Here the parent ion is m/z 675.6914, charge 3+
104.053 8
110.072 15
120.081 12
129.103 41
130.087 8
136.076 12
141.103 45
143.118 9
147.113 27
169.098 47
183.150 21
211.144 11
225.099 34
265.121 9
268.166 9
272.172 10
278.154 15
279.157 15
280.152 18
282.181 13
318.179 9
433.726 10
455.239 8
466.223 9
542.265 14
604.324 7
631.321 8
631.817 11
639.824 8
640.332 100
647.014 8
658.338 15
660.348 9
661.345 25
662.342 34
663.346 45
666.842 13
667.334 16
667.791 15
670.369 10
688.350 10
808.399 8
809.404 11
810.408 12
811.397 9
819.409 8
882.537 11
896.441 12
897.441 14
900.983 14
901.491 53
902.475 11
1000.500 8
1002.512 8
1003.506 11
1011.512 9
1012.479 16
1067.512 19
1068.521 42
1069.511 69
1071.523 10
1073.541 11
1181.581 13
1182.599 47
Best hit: SHGISRLDVLEYISHGGGK [0.90]
Theoretical neutral mass: 2024.0439 Da; Bonds covered: 7 of 18; Stretches of unproven order: S1-H2, G3-D8, V9-E11, Y12-I13
Identified fragments: immonium H (110.072), y1-H2O (129.103), y1-NH3 (130.087), immonium Y (136.076), y1 (147.113), b2 (225.099), y4 (318.179), b8 2+ (433.726), y5 (455.239), y6 (542.265), b11 2+ (604.324), y17 2+ (900.983), b17-H2O 2+ (902.475)

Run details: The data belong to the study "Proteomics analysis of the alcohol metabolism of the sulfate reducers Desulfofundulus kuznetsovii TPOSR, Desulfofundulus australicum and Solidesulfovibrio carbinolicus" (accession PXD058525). The protease used was trypsin. The peptide ions were fragmented by HCD; the mass spectrometer was Orbitrap Exploris 480.